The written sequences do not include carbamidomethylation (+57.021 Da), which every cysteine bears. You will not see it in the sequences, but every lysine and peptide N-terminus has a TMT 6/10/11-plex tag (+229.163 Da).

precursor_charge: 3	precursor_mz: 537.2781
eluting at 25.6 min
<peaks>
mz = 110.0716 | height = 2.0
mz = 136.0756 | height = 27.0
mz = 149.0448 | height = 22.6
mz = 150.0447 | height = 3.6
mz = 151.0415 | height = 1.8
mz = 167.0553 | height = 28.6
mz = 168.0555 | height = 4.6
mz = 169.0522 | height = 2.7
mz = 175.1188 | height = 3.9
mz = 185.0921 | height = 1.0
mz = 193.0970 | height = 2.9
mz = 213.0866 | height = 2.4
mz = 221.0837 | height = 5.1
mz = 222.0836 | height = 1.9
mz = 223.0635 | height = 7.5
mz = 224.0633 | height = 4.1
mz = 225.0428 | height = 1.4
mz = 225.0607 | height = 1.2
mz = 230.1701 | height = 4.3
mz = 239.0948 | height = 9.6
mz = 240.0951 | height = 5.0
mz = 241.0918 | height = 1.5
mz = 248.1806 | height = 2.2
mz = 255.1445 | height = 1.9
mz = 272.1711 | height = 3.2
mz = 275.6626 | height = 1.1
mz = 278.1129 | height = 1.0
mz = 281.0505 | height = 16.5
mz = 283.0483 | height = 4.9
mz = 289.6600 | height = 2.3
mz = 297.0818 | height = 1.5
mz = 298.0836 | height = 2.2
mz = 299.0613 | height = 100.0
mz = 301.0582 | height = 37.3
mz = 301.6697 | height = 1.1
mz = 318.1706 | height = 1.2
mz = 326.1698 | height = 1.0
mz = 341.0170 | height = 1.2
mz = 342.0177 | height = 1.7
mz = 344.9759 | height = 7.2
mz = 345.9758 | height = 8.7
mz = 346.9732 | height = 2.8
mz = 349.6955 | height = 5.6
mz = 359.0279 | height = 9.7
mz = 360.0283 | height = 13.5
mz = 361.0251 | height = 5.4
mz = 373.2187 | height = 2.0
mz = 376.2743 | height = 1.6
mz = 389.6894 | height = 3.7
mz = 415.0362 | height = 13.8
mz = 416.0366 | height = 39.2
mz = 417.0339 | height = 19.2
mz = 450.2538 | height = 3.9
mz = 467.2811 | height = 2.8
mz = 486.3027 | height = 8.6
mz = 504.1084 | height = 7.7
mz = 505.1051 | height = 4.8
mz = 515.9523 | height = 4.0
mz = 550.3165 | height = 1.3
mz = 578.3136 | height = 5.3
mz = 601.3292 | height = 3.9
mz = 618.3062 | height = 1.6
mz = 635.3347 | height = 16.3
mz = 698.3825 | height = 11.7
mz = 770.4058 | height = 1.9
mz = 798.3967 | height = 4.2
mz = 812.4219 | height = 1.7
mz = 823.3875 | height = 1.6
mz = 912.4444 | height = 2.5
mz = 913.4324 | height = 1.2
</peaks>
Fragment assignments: 175.1188 y1; 272.1711 y2; 373.2187 y3; 486.3027 y4; 601.3292 y5; 698.3825 y6; 349.6955 y6^2; 812.4219 y7; 450.2538 b2; 578.3136 b3; 635.3347 b4; 798.3967 b5; 912.4444 b6; 255.1445 y2-NH3; 618.3062 b4-NH3; 550.3165 a3; 770.4058 a5; 136.0756 imm. Y; 230.1701 cleaved tag
Proposed sequence: GYQGYNPDLTPR, probability 99%
Modified residues: only the fixed ones | Formula: C69[13C]4H109N18[15N]O22 | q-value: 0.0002 | Protein match: ABC transporter substrate-binding protein (DQK91_19555, A0A6P1ZEQ2) | Residues: 322-333 | Species: Oceanidesulfovibrio marinus | Neutral mass: 1608.812 Da | Order not fixed by the main ion series: G1-Y2

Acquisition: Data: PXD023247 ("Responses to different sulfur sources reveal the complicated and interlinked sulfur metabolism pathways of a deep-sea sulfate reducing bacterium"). Organism of origin: Oceanidesulfovibrio marinus. Sample conditions: run type: fraction series; strain: CS1; material: cells. The protein sample was treated with trypsin for digestion. Recorded with HCD fragmentation (instrument: Q Exactive Plus).